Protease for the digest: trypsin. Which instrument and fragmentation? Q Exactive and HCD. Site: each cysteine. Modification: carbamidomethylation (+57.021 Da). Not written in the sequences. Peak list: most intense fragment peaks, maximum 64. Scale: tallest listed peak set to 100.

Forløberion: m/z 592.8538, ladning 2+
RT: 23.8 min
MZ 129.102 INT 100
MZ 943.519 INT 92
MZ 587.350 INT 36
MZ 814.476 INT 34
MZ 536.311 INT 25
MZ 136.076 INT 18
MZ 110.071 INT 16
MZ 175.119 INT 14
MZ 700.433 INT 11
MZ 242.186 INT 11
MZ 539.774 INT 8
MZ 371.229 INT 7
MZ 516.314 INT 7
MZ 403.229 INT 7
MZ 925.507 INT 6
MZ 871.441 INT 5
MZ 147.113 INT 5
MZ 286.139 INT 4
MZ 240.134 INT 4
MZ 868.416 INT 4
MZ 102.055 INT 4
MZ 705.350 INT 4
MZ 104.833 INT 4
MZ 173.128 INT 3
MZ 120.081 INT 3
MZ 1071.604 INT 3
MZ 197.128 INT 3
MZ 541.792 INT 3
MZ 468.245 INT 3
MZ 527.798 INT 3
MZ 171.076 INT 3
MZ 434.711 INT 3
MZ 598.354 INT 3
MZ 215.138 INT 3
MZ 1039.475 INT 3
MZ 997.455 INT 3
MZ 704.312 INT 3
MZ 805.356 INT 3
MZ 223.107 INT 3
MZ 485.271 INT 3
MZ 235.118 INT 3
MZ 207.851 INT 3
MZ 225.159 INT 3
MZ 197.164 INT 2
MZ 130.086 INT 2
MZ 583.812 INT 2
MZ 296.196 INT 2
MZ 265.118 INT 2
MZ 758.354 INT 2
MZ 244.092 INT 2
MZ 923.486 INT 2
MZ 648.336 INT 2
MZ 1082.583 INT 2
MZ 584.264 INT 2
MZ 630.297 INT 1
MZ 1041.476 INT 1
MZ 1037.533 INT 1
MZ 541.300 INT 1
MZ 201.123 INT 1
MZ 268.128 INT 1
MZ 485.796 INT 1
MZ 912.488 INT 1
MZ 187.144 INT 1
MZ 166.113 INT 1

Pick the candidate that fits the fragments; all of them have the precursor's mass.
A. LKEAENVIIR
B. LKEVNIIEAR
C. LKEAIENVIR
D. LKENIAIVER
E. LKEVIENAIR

D fits best.

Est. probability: 99%
Annotated peaks: 102.055: imm E | 175.119: y1 | 225.159: b2-NH3 | 242.186: b2 | 244.092: EN internal | 371.229: b3 | 403.229: y3 | 468.245: b4-NH3 | 485.271: b4 | 516.314: y4 | 527.798: y9-NH3^2+ | 536.311: y9^2+ | 587.350: y5 | 598.354: b5 | 700.433: y6 | 814.476: y7 | 925.507: y8-H2O | 943.519: y8 | 1071.604: y9